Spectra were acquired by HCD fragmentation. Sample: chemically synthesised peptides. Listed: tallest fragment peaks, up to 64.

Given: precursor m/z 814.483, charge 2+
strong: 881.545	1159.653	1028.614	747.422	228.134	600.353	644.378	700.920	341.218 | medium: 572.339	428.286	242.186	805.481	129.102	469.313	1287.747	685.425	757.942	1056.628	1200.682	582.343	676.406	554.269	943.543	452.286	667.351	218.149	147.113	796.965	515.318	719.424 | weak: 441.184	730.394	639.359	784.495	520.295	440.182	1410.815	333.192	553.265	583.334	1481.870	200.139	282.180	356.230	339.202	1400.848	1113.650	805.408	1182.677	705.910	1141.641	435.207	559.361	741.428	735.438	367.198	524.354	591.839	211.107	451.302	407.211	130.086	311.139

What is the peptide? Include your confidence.
LNLKMFPVIGSPLAK
ID confidence: 0.99

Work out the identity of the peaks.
{"147.113": "y1+", "218.149": "y2+", "428.286": "y4+", "515.318": "y5+", "572.339": "y6+", "685.425": "y7+", "784.495": "y8+", "881.545": "y9+", "1028.614": "y10+", "1159.653": "y11+", "1287.747": "y12+", "644.378": "y12++", "700.920": "y13++", "757.942": "y14++", "228.134": "b2+", "341.218": "b3+", "469.313": "b4+", "600.353": "b5+", "747.422": "b6+", "943.543": "b8+", "1056.628": "b9+", "1113.650": "b10+", "1200.682": "b11+", "1410.815": "b13+", "705.910": "b13++", "741.428": "b14++", "129.102": "y1-H2O+", "130.086": "y1-NH3+", "1141.641": "y11-H2O+", "211.107": "b2-NH3+", "451.302": "b4-H2O+", "452.286": "b4-NH3+", "582.343": "b5-H2O+", "730.394": "b6-NH3+", "1182.677": "b11-H2O+", "591.839": "b11-H2O++", "200.139": "a2+", "719.424": "a6+", "805.481": "prec-H2O++", "242.186": "int(LK)", "282.180": "int(PLA)", "356.230": "int(NLK)", "407.211": "int(KMF)", "520.295": "int(LKMF)"}

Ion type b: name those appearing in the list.
b2, b3, b4, b5, b6, b8, b9, b10, b11, b13 and b14.

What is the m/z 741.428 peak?
m/z 741.428: b14++, the first 14 residues (LNLKMFPVIGSPLA), charge 2+.